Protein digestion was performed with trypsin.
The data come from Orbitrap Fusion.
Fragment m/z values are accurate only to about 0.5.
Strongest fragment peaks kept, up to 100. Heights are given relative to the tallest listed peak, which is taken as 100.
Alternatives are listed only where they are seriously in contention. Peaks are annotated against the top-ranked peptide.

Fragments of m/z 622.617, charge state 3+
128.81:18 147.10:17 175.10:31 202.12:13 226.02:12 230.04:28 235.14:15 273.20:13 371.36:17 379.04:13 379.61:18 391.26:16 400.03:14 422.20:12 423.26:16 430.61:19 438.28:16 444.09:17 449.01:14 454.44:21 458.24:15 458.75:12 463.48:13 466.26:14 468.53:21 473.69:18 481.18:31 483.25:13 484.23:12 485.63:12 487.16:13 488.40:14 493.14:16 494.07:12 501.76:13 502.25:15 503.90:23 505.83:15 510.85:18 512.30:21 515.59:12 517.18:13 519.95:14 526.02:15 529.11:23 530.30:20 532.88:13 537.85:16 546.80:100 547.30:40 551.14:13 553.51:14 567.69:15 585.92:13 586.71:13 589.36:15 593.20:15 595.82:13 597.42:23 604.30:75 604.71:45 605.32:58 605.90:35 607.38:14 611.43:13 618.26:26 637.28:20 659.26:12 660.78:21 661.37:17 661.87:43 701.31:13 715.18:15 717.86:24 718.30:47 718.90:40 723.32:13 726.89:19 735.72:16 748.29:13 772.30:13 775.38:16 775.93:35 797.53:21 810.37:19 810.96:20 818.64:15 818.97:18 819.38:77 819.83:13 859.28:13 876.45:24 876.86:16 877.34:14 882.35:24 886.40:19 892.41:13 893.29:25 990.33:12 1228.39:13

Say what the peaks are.
m/z 175.10: y1
m/z 202.12: a2
m/z 230.04: b2
m/z 487.16: y4
m/z 529.11: b5-17
m/z 546.80: y10(2+)
m/z 604.30: y11(2+)
m/z 659.26: b6
m/z 660.78: y12(2+)
m/z 718.30: y13(2+)
m/z 775.38: y14(2+)
m/z 819.38: y15(2+)
m/z 876.45: y16(2+)

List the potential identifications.
NDSDNIDFSGTGRPNTR (very strong, 99%)

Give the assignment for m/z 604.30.
It is y11(2+) at m/z 604.30: the last 11 residues (DFSGTGRPNTR), charge 2+.

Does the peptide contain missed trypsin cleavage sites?
Zero.

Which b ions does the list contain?
b2 and b6.